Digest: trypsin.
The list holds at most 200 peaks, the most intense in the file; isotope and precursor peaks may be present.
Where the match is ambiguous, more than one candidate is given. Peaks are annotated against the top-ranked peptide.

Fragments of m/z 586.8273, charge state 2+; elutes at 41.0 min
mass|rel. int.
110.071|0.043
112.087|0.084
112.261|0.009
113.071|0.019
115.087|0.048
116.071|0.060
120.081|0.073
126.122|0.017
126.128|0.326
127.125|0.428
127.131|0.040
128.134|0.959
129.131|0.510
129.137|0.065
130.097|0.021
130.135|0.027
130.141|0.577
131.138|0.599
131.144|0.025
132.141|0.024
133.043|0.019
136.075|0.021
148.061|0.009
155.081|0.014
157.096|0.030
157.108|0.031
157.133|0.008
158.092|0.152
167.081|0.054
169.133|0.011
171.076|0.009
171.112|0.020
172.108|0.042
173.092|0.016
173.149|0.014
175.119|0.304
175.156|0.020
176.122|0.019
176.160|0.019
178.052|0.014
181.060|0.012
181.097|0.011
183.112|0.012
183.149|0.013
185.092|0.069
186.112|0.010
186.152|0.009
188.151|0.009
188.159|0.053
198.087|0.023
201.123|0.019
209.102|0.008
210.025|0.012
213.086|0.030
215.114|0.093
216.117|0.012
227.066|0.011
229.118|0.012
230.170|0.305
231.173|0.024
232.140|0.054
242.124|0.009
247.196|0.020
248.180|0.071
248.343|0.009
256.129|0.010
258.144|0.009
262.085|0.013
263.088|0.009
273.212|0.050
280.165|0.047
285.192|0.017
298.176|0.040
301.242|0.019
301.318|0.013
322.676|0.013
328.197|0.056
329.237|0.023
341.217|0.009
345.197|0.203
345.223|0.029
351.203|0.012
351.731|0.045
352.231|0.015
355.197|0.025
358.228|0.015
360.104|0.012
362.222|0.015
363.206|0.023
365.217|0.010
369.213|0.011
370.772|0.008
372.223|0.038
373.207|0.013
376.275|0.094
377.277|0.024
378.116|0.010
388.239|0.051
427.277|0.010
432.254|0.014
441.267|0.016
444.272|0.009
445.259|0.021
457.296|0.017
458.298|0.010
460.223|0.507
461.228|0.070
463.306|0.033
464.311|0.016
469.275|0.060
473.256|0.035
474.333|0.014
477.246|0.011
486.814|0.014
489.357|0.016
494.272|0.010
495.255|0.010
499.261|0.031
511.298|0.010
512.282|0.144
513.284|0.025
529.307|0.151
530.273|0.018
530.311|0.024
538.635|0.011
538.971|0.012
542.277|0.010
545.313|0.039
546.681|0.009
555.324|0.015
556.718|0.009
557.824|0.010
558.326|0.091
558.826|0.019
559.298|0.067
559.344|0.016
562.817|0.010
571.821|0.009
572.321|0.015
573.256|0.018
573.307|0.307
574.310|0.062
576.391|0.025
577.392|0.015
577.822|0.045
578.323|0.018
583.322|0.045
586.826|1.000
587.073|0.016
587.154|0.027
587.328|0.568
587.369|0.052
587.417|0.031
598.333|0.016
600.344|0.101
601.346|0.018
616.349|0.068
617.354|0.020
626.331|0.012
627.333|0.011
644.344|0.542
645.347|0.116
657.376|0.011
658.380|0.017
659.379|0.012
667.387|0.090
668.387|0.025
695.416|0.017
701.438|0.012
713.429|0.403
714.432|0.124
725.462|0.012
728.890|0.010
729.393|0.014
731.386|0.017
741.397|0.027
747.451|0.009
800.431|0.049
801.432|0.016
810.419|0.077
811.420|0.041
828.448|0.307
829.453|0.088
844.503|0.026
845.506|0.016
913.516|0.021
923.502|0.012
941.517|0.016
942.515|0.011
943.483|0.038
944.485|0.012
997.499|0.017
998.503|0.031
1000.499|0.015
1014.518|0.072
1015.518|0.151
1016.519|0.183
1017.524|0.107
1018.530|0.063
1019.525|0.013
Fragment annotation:
175.119 y1 +R
232.140 y2 +G
345.223 y3 +L
432.254 y4 +S
529.307 y5 +P
600.344 y6 +A
713.429 y7 +L
828.448 y8 +D
345.197 b1 +(tmt)-D
460.223 b2 +D
573.307 b3 +L
644.344 b4 +A
741.397 b5 +P
941.517 b7 +SL
157.108 y1-H2O
158.092 y1-NH3
215.114 y2-NH3
328.197 y3-NH3
511.298 y5-H2O
512.282 y5-NH3
583.322 y6-NH3
695.416 y7-H2O
626.331 b4-H2O
810.419 b6-H2O
923.502 b7-H2O
545.313 a3
616.349 a4
913.516 a7
577.822 p-H2O 2+
586.826 p 2+
157.096 int. PS-CO
167.081 int. PS-H2O
171.112 int. LG
183.112 int. SL-H2O
185.092 int. PS
201.123 int. SL
229.118 int. DL
256.129 int. APS
258.144 int. SLG
280.165 int. PSL-H2O
298.176 int. PSL
355.197 int. PSLG
369.213 int. LAPS
112.087 R-NH3 immonium
230.170 whole tag
126.122 reporter
126.128 reporter
127.125 reporter
127.131 reporter
128.134 reporter
129.131 reporter
129.137 reporter
130.135 reporter
130.141 reporter
131.138 reporter
131.144 reporter
132.141 reporter M+1
176.122 y1 M+1
216.117 y2-NH3 M+1
231.173 whole tag M+1
461.228 b2 M+1
513.284 y5-NH3 M+1
530.311 y5 M+1
574.310 b3 M+1
578.323 p-H2O 2+ M+1
587.328 p 2+ M+1
601.346 y6 M+1
617.354 a4 M+1
645.347 b4 M+1
714.432 y7 M+1
811.420 b6-H2O M+1
829.453 y8 M+1
942.515 b7 M+1
Rank 1: (tmt)-DDLAPSLGR
Confidence: very strong
Formula: C47[13C]4H86N13[15N]O17 | Calculated mass: 1171.6400 Da | Precursor error: +0.0 ppm | Intensity explained: 76% | Backbone bonds with an ion: 8 of 8 | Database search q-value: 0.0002 | Order taken from the database: none